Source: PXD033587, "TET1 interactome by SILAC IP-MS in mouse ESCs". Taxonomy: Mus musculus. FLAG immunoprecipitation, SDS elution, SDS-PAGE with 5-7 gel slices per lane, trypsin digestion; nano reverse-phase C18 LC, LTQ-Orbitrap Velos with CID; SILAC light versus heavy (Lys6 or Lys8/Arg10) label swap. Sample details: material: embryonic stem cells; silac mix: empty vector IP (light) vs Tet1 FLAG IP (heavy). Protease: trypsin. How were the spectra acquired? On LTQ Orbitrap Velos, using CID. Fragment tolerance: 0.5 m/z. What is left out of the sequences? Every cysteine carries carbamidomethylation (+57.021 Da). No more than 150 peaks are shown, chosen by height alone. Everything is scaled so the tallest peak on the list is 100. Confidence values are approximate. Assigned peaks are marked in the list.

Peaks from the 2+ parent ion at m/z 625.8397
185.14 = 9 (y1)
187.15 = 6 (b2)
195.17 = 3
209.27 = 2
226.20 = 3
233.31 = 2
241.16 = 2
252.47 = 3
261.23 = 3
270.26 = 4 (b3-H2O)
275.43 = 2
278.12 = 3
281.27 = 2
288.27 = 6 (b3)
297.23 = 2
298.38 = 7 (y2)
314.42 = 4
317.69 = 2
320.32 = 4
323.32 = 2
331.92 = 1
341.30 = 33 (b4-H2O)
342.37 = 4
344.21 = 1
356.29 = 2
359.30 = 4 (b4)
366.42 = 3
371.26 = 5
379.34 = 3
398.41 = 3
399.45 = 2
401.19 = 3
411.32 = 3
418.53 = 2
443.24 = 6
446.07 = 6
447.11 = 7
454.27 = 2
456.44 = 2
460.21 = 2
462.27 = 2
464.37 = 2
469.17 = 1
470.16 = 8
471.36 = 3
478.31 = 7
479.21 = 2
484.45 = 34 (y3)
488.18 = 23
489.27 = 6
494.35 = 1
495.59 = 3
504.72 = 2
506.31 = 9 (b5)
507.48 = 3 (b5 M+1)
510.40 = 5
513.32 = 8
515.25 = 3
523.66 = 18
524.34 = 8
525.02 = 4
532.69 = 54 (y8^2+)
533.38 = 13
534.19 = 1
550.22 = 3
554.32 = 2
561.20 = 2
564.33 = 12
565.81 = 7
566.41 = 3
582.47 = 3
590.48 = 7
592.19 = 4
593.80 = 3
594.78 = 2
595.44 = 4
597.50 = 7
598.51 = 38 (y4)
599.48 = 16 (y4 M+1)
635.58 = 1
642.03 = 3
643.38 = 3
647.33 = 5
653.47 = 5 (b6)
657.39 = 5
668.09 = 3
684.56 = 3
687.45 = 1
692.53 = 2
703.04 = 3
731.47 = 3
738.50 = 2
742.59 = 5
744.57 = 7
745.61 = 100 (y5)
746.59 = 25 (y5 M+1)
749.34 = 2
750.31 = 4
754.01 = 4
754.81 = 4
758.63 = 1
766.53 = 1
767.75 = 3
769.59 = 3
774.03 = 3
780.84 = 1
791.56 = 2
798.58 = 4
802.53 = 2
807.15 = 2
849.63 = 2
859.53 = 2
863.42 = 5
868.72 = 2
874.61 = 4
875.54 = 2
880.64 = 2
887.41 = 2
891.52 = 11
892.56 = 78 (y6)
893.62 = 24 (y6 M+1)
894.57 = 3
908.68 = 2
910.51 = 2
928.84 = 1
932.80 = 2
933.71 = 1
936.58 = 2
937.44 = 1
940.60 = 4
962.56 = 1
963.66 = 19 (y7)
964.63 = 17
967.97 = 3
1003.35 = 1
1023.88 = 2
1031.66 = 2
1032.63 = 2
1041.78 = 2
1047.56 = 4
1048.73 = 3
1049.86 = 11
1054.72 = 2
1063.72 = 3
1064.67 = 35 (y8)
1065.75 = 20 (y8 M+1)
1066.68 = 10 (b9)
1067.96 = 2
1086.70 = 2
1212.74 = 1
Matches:
1) SVTAFFNWLR(+10) 0.99
Explained intensity: 54%
Backbone bonds with an ion: 8 of 9
Protein's organism: Mus musculus
Precursor neutral mass: 1249.665 Da